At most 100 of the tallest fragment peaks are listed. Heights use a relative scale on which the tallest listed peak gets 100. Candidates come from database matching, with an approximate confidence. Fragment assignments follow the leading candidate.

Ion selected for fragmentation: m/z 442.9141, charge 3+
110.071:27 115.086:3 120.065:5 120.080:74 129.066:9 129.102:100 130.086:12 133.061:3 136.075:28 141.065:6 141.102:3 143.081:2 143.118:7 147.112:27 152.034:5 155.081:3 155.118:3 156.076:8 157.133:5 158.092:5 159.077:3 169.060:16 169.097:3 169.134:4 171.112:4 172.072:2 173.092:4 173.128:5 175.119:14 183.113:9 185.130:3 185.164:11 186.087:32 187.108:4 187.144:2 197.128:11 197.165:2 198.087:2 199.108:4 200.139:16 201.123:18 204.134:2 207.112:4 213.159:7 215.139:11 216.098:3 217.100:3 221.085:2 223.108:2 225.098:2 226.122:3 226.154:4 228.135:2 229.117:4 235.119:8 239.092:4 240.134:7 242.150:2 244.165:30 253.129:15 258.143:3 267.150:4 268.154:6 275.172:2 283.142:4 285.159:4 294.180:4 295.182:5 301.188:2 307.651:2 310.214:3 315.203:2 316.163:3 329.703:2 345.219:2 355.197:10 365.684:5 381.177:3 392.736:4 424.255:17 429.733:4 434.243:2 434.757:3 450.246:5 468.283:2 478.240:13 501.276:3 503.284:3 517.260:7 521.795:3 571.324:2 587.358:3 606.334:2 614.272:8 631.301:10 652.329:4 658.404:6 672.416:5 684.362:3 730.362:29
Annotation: 110.071 (H immonium); 156.076 (y1); 158.092 (a2); 169.060 (b2-NH3); 186.087 (b2); 235.119 (y2-H2O); 253.129 (y2); 285.159 (b3); 365.684 (y7^2); 429.733 (y8^2); 521.795 (y10^2); 571.324 (y11^2); 730.362 (y7)
Rank 1: GQVLAKPGSVHPH, 0.99
Mods: none; Molecular formula: C59H95N19O16; Monoisotopic mass: 1325.7204 Da; Explained intensity: 19%; Bonds covered: 6 of 12; Specificity: one end was not made by the enzyme; Stretches of unproven order: G1-Q2, L4-A5, P7-H11

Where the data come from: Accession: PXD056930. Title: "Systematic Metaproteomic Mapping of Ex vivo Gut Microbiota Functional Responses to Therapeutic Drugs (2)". Sample details: organism: human gut metagenome; material: feces (ex vivo cultured gut microbiota). Digestion: trypsin. Mass spectrometer: Orbitrap Exploris 480. Fragmentation method: HCD.